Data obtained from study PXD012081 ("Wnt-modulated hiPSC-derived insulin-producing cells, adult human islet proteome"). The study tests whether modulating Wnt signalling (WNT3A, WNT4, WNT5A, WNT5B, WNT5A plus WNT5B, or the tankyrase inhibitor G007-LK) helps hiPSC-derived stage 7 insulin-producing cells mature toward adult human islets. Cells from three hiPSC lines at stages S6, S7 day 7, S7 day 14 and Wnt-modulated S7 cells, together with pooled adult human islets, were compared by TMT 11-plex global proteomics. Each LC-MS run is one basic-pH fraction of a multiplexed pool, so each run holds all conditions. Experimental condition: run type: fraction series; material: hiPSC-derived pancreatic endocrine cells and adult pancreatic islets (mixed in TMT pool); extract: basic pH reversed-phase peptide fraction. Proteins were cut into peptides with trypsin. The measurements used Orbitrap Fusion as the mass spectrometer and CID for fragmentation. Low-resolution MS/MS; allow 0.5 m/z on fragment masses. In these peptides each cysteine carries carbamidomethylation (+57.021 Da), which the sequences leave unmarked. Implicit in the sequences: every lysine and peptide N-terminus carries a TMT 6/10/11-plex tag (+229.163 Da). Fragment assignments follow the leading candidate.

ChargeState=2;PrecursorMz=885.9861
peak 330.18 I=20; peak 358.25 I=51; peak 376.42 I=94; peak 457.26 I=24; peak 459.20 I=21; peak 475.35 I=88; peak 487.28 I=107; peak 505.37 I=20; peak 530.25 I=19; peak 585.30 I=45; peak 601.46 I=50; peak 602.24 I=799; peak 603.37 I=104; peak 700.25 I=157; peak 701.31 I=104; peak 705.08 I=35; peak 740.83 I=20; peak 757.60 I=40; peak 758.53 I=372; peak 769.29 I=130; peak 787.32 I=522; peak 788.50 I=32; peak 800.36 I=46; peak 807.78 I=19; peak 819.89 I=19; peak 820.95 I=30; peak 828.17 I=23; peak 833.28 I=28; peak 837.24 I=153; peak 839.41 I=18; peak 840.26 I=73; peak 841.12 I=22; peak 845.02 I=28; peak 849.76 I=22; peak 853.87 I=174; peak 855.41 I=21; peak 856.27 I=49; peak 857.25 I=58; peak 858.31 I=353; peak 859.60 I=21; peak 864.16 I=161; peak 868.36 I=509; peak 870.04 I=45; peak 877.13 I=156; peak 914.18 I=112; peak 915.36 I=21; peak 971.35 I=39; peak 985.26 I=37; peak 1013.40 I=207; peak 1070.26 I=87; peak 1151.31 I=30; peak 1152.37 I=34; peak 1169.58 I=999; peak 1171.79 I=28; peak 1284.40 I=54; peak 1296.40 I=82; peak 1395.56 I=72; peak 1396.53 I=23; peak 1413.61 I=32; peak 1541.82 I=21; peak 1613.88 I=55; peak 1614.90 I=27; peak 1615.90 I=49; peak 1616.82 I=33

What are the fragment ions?
376.42 y1 +K, 475.35 y2 +V, 758.53 y5 +GPE, 971.35 y7 +NV, 1169.58 y9 +PT, 1413.61 y11 +ED, 487.28 b2 +QE, 602.24 b3 +D, 800.36 b5 +PT, 914.18 b6 +N, 1013.40 b7 +V, 1070.26 b8 +G, 1296.40 b10 +PE, 457.26 y2-H2O, 839.41 y6-H2O, 840.26 y6-NH3, 330.18 a1, 459.20 a2, 877.13 prec-H2O++, 603.37 b3 13C, 841.12 y6-NH3 13C, 915.36 b6 13C

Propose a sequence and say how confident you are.
- QEDPTNVGPEVK	99%

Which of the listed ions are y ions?
y1, y2, y5, y7, y9 and y11.